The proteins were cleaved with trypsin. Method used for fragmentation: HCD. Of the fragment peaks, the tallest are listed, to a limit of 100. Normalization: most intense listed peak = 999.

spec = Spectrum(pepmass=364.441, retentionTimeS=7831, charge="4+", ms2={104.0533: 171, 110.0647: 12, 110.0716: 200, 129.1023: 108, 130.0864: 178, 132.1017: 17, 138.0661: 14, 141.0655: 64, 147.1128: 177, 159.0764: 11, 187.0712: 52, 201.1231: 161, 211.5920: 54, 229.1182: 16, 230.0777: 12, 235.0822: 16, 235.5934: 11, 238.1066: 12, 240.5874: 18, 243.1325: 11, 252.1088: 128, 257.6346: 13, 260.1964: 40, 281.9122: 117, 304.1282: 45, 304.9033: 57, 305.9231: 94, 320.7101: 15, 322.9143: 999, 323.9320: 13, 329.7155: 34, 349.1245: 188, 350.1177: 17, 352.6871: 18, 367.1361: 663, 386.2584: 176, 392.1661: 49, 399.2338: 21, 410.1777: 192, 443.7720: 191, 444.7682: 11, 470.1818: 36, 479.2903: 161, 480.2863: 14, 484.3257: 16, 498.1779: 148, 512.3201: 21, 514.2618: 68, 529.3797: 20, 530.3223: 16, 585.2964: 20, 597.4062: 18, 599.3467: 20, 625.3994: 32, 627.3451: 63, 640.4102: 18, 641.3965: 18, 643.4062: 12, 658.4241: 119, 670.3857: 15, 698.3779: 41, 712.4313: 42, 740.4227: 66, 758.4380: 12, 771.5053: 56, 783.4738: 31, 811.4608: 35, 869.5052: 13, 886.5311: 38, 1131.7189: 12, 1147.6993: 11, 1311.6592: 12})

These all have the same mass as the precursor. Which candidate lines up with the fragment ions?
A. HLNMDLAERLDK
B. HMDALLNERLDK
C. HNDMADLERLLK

Best fit: C
Matched b and y ion counts: 1 for A, 1 for B and 13 for C.

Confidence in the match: very high, 99%
Annotated peaks:
104.0533 immonium M
110.0716 immonium H
129.1023 y1-H2O
130.0864 y1-NH3
147.1128 y1
159.0764 internal-AD-CO
187.0712 internal-AD
201.1231 internal-DL-CO
229.1182 internal-DL
230.0777 internal-ND
235.0822 b2-NH3
240.5874 b4-H2O²⁺
243.1325 internal-LE
252.1088 b2
260.1964 y2
320.7101 y5-H2O²⁺
329.7155 y5²⁺
349.1245 b3-H2O
367.1361 b3
386.2584 y6²⁺
399.2338 internal-LER
443.7720 y7²⁺
470.1818 a4
479.2903 y8²⁺
498.1779 b4
512.3201 internal-LERL
514.2618 internal-DLER
529.3797 y4
640.4102 y5-H2O
641.3965 y5-NH3
658.4241 y5
771.5053 y6
869.5052 y7-NH3
886.5311 y7